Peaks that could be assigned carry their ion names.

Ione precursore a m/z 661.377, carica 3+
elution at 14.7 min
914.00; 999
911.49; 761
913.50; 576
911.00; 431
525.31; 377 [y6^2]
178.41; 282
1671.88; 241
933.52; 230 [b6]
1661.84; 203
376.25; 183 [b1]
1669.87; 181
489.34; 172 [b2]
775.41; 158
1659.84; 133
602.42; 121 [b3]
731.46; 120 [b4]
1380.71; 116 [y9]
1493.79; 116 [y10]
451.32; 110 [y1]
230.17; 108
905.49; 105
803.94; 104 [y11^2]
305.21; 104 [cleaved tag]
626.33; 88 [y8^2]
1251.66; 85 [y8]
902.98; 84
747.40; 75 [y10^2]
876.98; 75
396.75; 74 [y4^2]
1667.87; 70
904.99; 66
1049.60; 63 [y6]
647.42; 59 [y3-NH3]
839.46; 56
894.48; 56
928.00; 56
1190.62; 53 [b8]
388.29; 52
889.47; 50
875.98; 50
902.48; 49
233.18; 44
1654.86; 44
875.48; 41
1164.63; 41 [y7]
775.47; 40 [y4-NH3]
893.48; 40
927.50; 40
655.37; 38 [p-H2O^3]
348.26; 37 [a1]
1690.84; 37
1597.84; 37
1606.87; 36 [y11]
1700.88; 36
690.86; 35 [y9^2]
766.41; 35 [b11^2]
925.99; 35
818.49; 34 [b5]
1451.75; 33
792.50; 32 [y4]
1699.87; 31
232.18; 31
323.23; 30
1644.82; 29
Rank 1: [TMTpro]-AIIESDQEQGRK[TMTpro] 0.99
Calculated monoisotopic mass: 1981.1089 Da; Explained intensity: 33%; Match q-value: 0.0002; Protein's organism: Homo sapiens; Residues whose order the peaks leave open: Q7-E8, Q9-R11

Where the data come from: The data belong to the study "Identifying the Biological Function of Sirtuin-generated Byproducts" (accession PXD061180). Origin (species): Homo sapiens. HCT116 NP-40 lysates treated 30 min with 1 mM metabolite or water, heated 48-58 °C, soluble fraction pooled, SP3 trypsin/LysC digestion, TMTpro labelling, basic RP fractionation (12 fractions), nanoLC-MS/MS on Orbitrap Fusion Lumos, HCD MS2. Recorded for this sample: strain: HCT116; material: cell lysate; extract: soluble fraction after 48-58 °C heat gradient; multiplexed treatments: water control, O-acetyl-ADP-ribose, ADP-ribose, nicotinamide, NAD, AMP (1 mM each). enzyme=trypsin. Acquisition: HCD on Orbitrap Fusion Lumos.